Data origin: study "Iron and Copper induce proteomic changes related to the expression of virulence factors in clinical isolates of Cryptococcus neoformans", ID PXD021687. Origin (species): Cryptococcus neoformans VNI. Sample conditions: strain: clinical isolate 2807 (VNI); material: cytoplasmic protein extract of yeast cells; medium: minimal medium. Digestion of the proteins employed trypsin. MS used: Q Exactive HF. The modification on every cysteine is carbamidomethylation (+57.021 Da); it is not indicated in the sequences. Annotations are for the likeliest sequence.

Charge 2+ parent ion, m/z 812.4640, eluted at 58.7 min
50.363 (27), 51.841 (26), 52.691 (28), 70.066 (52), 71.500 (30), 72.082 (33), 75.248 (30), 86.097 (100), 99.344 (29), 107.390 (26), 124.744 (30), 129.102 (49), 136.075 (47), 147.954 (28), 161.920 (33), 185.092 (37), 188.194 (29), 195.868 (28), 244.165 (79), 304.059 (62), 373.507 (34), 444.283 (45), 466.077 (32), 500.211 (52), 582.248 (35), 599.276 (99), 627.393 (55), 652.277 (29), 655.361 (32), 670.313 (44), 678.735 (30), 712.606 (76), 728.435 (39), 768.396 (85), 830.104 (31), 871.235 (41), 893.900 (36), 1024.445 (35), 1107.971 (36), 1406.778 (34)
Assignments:
ion	m/z
y2	244.17
y5	627.39
y6	728.44
b2	185.09
b5	500.21
b6	599.28
b7	670.31
y1-18	129.10
b6-17	582.25
imm. P	70.07
imm. V	72.08
imm. L/I	86.10
Peptide matches:
- SPSNNVAILTLNRPK: near certain, 99%
Modifications: none
Formula: C70H122N22O22
Error: +1.9 ppm
Matched intensity: 40%
Bond coverage: 7 of 14
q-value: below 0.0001
Neutral mass: 1622.913 Da
Residues the ladder does not order: S1-P2, S3-N5, L11-R13, P14-K15